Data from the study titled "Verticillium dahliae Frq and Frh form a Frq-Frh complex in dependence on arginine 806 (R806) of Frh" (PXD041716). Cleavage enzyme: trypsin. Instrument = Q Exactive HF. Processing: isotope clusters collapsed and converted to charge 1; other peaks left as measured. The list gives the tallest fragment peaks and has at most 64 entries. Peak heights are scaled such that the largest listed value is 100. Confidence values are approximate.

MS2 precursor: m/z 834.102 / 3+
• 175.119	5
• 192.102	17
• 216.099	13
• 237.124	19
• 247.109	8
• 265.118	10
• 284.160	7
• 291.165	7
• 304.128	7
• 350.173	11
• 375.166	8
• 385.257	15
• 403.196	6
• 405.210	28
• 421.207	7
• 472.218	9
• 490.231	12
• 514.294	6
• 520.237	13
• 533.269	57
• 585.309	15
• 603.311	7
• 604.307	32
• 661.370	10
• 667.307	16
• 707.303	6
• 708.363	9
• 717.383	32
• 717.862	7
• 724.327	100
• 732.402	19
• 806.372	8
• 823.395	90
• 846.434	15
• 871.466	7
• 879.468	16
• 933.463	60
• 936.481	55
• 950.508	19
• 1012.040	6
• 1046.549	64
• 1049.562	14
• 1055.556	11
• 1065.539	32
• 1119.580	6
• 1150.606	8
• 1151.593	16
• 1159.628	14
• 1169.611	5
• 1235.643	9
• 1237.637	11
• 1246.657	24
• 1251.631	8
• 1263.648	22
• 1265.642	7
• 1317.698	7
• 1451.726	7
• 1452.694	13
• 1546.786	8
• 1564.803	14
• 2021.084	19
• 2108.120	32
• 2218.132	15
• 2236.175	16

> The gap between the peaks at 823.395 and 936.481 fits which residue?
Gap of 113.086 observed, consistent with residue mass 113.084 for leucine or isoleucine (L/I).

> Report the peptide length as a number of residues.
24 amino acid residues.

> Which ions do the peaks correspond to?
291.165 = y3 +GSK, 405.210 = y4 +N, 520.237 = y5 +D, 667.307 = y6 +F, 724.327 = y7 +G, 823.395 = y8 +V, 936.481 = y9 +I, 1049.562 = y10 +L, 1150.606 = y11 +T, 1237.637 = y12 +S, 2021.084 = y20, 2108.120 = y21 +S, 2236.175 = y22 +Q, 265.118 = b2 +YT, 1263.648 = b12, 1451.726 = b14 +ST, 1564.803 = b15 +L, 707.303 = y7-NH3, 806.372 = y8-NH3, 403.196 = y8-H2O(2+), 247.109 = b2-H2O, 375.166 = b3-H2O, 717.862 = b14-NH3(2+), 1546.786 = b15-H2O, 237.124 = a2, 216.099 = int QS, 603.311 = int PFGIST

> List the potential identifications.
YTQSGGVRPFGISTLIVGFDNGSK (0.99)

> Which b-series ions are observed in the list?
b2, b12, b14 and b15.

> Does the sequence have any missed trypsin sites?
No.

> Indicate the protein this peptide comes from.
Proteasome subunit alpha type (BJF96_g3158, A0A2J8D421), residues 121 to 144.

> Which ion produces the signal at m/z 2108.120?
m/z 2108.120 is identified as y21, representing the last 21 residues (SGGVRPFGISTLIVGFDNGSK), charge 1+.